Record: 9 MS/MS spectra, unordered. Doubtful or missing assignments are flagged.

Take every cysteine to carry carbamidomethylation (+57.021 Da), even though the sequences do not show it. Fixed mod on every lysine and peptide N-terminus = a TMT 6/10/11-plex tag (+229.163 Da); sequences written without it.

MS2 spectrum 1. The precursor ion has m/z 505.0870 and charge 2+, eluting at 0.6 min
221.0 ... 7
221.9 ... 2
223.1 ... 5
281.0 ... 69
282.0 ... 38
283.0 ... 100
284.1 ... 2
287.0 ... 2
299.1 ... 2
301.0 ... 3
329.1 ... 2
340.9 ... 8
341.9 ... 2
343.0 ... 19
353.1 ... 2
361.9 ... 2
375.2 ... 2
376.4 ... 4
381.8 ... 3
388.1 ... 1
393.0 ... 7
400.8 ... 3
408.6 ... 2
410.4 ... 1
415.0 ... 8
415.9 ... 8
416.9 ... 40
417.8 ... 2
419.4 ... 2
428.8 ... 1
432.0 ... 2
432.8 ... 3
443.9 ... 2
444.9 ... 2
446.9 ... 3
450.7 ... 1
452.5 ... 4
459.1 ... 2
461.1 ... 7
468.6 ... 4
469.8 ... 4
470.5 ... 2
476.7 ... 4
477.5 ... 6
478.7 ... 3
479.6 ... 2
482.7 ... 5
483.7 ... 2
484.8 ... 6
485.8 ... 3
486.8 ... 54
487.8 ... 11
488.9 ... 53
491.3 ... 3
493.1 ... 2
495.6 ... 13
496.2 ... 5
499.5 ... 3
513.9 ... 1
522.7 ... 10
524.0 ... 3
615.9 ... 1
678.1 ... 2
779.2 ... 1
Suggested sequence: unidentified
Precursor neutral mass: 1008.159 Da

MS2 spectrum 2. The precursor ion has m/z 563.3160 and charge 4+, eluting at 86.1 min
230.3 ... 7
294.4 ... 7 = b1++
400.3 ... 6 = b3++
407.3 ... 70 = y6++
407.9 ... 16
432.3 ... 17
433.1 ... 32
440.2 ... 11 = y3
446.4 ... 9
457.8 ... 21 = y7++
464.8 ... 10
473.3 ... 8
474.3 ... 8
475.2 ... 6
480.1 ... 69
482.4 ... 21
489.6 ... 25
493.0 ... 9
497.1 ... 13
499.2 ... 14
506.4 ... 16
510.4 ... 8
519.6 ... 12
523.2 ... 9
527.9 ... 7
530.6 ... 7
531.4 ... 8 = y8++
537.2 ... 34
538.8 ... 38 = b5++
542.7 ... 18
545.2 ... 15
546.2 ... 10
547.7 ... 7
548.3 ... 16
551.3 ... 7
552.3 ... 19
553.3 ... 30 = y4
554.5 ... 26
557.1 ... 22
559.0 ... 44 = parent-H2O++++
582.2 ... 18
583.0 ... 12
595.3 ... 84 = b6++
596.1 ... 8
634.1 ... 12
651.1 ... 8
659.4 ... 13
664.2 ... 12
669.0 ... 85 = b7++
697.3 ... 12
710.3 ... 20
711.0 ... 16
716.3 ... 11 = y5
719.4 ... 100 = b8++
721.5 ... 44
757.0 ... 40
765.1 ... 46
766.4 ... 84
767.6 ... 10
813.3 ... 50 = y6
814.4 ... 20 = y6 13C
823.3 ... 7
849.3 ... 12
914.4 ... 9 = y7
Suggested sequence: KPDYNLFTPYIQHR
Assignment confidence: very strong
Precursor neutral mass: 2249.235 Da

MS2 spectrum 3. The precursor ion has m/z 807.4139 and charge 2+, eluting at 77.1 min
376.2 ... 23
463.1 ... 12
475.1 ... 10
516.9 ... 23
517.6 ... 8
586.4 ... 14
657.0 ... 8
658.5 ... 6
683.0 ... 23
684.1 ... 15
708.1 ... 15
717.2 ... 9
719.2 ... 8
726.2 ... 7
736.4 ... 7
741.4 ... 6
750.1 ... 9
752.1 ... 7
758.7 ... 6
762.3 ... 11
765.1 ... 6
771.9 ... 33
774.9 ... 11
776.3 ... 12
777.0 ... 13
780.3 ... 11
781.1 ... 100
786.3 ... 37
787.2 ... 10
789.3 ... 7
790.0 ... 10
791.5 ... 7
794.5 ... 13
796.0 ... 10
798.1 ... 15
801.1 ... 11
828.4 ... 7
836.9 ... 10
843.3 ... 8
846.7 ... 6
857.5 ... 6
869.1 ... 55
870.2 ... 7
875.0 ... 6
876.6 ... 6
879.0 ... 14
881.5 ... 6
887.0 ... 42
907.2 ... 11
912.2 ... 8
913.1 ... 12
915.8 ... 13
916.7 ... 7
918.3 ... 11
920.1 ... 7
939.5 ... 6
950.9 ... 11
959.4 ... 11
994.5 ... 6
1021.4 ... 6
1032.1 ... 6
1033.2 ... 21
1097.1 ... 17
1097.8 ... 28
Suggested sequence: no reliable match
Precursor neutral mass: 1612.813 Da

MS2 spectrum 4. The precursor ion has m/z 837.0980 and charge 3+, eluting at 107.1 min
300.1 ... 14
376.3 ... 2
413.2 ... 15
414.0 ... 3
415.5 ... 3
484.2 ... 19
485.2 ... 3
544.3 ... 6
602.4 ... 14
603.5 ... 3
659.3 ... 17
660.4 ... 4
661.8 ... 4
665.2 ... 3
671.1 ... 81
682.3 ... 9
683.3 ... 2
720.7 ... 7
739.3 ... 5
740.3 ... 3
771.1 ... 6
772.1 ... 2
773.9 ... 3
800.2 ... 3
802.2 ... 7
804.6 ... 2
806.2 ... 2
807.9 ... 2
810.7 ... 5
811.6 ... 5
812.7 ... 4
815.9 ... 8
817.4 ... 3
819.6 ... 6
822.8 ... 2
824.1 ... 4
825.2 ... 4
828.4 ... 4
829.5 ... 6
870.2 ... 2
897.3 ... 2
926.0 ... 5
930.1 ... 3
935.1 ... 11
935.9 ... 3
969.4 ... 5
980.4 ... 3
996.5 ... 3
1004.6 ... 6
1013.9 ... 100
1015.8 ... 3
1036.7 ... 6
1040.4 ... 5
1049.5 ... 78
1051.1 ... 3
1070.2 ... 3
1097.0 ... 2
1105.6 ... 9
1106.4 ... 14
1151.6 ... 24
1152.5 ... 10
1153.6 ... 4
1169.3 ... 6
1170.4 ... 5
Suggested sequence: no confident match
Precursor neutral mass: 2508.272 Da

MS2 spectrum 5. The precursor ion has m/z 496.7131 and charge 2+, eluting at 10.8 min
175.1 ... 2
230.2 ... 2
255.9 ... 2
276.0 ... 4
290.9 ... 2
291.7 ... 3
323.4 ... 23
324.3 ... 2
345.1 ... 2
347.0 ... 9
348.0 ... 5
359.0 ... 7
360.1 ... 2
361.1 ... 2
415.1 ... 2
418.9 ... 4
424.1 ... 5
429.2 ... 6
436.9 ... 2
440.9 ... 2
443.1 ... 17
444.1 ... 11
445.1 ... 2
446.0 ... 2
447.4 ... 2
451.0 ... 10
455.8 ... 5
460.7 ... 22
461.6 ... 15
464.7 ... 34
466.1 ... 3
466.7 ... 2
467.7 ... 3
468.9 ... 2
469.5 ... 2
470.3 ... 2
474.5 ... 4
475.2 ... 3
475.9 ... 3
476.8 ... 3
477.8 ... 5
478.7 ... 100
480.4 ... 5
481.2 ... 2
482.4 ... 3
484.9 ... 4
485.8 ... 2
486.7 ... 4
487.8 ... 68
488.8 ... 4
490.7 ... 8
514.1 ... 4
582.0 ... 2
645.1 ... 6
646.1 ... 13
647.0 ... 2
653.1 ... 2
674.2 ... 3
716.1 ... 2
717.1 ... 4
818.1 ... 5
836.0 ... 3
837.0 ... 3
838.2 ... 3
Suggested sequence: none found
Precursor neutral mass: 991.412 Da

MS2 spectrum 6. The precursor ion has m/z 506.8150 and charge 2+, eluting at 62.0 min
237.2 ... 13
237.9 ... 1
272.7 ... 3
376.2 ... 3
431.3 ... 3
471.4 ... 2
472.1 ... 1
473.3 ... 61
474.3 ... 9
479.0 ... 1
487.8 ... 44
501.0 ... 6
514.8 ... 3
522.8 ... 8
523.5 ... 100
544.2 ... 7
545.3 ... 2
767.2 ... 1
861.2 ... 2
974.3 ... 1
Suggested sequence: unknown
Precursor neutral mass: 1011.615 Da

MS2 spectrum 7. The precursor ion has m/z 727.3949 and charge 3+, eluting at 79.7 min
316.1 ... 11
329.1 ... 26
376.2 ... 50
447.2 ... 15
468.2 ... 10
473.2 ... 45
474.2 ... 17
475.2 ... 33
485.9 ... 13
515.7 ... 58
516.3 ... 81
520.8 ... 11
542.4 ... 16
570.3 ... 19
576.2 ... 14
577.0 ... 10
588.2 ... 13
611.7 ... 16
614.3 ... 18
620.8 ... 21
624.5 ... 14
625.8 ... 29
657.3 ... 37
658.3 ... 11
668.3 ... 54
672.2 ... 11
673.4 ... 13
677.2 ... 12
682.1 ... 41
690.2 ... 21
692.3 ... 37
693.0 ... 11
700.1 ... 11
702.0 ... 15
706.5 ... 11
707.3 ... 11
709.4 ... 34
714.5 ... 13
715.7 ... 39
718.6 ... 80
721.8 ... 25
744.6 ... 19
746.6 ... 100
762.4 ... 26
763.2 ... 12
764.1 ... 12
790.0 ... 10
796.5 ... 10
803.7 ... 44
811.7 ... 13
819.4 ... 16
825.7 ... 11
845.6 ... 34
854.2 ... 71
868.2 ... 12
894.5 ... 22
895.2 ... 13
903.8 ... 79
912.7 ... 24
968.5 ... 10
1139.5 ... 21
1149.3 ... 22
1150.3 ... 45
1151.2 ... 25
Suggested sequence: unknown
Precursor neutral mass: 2179.163 Da

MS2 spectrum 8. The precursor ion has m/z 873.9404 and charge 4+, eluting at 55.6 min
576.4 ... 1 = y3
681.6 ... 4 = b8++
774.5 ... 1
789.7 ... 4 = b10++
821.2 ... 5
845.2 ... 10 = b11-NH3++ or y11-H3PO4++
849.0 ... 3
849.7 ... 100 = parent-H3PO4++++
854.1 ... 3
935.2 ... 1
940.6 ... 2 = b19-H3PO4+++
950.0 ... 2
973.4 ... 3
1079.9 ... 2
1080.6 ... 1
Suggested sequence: ETNVSKEDTDQEEKAS[+79.9663]NEDVTK
Assignment confidence: very weak
Not ruled out: ETNVS[+79.9663]KEDTDQEEKASNEDVTK (very weak); ETNVSKEDT[+79.9663]DQEEKASNEDVTK (very weak); ET[+79.9663]NVSKEDTDQEEKASNEDVTK (very weak)
The peaks do not settle the modification site.
Precursor neutral mass: 3491.732 Da

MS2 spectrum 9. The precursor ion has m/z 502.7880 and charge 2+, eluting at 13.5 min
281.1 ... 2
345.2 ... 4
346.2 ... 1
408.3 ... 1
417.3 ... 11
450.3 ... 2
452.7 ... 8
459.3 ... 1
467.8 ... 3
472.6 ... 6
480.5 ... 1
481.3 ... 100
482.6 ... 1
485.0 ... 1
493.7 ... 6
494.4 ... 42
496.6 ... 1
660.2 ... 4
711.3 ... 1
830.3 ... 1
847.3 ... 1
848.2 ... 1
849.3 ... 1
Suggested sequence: no peptide assigned
Precursor neutral mass: 1003.561 Da

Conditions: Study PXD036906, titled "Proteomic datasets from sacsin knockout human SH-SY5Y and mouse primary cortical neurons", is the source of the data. Biological source: Mus musculus. Digestion was done with trypsin. Fragmentation technique: CID. Fragment m/z values are accurate only to about 0.5.